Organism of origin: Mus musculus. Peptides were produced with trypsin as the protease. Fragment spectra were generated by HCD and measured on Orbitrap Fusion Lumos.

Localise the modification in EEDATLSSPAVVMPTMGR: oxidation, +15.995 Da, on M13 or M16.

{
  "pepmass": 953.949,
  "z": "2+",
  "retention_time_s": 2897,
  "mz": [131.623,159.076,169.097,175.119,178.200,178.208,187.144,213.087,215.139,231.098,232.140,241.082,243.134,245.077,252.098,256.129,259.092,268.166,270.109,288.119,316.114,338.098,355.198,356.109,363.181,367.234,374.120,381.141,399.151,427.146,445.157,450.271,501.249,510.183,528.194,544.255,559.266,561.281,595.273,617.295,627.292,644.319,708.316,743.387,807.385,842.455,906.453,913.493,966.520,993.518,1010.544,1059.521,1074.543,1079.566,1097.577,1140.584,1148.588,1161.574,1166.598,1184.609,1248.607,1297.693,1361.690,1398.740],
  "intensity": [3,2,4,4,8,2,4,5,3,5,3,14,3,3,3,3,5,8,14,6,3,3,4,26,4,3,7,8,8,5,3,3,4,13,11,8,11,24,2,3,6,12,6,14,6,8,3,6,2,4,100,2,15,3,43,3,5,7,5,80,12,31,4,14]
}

Take y3 at 363.181 and y5 at 561.281: this evidence fits M13 and not M16. The modification sits at M13, so the peptide is EEDATLSSPAVVM[+15.9949]PTMGR.

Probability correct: 99%
Interpreted peaks: [(175.119, "y1"), (231.098, "a2"), (232.140, "y2"), (241.082, "b2-18"), (256.129, "int. SPA"), (259.092, "b2"), (268.166, "int. PAV"), (270.109, "int. DAT-18"), (288.119, "int. DAT"), (316.114, "int. EDA"), (355.198, "int. SPAV"), (356.109, "b3-18"), (363.181, "y3"), (367.234, "int. PAVV"), (374.120, "b3"), (427.146, "b4-18"), (445.157, "b4"), (528.194, "b5-18"), (544.255, "y5-17"), (561.281, "y5"), (644.319, "y6-64"), (708.316, "y6"), (743.387, "y7-64"), (807.385, "y7"), (842.455, "y8-64"), (906.453, "y8"), (913.493, "y9-64"), (1010.544, "y10-64"), (1074.543, "y10"), (1097.577, "y11-64"), (1161.574, "y11"), (1184.609, "y12-64"), (1248.607, "y12"), (1297.693, "y13-64"), (1361.690, "y13"), (1398.740, "y14-64")]